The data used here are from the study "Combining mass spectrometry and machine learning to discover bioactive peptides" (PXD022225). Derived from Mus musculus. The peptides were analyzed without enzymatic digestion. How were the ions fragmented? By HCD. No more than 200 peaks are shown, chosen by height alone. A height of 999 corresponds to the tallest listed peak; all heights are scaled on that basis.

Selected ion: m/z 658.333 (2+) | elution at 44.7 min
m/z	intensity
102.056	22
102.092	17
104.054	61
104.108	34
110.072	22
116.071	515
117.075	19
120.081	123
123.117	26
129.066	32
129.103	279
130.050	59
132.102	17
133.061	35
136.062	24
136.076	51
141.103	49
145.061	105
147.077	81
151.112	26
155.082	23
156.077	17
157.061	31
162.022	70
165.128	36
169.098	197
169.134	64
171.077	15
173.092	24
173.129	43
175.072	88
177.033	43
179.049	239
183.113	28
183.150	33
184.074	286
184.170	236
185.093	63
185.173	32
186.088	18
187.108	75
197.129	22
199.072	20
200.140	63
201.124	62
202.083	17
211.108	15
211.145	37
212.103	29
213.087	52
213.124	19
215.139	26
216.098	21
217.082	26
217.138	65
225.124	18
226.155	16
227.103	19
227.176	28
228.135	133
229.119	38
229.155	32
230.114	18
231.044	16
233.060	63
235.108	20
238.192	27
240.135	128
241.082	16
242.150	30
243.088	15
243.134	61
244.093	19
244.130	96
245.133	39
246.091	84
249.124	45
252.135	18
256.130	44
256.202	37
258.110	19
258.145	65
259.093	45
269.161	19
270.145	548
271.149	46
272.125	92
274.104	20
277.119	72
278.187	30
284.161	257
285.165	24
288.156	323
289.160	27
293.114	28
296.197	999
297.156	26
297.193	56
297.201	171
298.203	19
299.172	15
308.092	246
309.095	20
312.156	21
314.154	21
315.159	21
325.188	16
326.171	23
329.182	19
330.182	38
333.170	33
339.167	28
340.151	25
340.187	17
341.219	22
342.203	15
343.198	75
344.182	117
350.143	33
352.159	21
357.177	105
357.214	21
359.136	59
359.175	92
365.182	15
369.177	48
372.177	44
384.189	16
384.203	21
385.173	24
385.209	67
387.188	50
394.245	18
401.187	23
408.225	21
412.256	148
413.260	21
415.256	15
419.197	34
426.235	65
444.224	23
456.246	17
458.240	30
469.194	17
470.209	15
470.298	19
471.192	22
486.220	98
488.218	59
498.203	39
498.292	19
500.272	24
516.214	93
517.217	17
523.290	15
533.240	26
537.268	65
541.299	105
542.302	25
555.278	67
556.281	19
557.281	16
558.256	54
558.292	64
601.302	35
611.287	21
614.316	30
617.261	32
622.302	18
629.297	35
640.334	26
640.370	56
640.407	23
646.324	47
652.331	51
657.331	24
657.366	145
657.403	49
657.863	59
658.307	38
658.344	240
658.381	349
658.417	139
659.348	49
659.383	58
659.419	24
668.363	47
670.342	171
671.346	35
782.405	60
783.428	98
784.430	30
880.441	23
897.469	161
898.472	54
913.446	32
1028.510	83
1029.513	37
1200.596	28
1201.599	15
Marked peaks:
  116.07 y1 +P
  187.11 y2 +A
  284.16 y3 +P
  412.26 y4 +K
  541.30 y5 +E
  670.34 y6 +E
  783.43 y7 +L
  897.47 y8 +N
  1028.51 y9 +M
  175.07 b2 +SS
  288.16 b3 +L
  419.20 b4 +M
  533.24 b5 +N
  646.32 b6 +L
  1200.60 b11
  169.10 y2-H2O
  394.25 y4-H2O
  523.29 y5-H2O
  652.33 y6-H2O
  880.44 y8-NH3
  157.06 b2-H2O
  270.15 b3-H2O
  401.19 b4-H2O
  516.21 b5-NH3
  629.30 b6-NH3
  147.08 a2
  297.19 internal-KPA
  339.17 internal-NLE-H2O
  357.18 internal-NLE
  359.18 internal-LMN
  369.18 internal-EEK-H2O
  372.18 internal-LEE
  387.19 internal-EEK
  426.24 internal-EKPA
  486.22 internal-NLEE
  488.22 internal-MNLE
  500.27 internal-LEEK
  102.06 imm(E)
  104.05 imm(M)
  117.08 y1 iso1
  271.15 b3-H2O iso1
  285.17 y3 iso1
  289.16 b3 iso1
  413.26 y4 iso1
  517.22 b5-NH3 iso1
  542.30 y5 iso1
  671.35 y6 iso1
  784.43 y7 iso1
  898.47 y8 iso1
  1029.51 y9 iso1
  1201.60 b11 iso1
Putative IDs:
- SSLMNLEEKPAP	99%
PTMs: none
Elemental formula: C56H94N14O20S
Theoretical neutral mass: 1314.6490 Da
Bonds covered: 10 of 11
Protein: Apolipoprotein A-II (Apoa2, P09813)
Protein's organism: Mus musculus
Stretches of unproven order: none